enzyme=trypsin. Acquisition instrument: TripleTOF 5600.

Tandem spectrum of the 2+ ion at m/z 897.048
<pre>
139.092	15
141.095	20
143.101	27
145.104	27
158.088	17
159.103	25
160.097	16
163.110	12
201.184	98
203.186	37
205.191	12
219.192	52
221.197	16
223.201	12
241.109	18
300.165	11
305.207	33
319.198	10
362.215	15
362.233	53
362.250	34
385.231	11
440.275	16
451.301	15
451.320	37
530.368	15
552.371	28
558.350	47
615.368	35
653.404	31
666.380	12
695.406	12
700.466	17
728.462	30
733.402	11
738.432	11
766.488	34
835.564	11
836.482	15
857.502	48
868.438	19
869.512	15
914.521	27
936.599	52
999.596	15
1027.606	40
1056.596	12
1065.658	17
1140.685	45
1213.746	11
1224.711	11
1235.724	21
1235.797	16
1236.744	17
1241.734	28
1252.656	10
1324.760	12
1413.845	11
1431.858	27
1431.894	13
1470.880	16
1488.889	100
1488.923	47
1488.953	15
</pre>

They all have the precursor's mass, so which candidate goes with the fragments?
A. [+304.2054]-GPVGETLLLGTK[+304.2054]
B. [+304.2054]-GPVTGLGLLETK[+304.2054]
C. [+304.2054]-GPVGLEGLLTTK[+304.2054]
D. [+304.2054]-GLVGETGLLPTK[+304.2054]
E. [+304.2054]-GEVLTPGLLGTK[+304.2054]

C, that is, [+304.2054]-GPVGLEGLLTTK[+304.2054]. Matching b and y ions: 8 for A, 7 for B, 16 for C, 5 for D and 6 for E.

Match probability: 99%
Peaks accounted for: 362.233 b1, 451.320 y1, 530.368 a3, 552.371 y2, 558.350 b3, 615.368 b4, 653.404 y3, 700.466 a5, 728.462 b5, 766.488 y4, 857.502 b6, 914.521 b7, 936.599 y6, 1027.606 b8, 1065.658 y7, 1140.685 b9, 1213.746 a10, 1241.734 b10, 1324.760 b11-H2O, 1413.845 y11-H2O, 1431.858 y11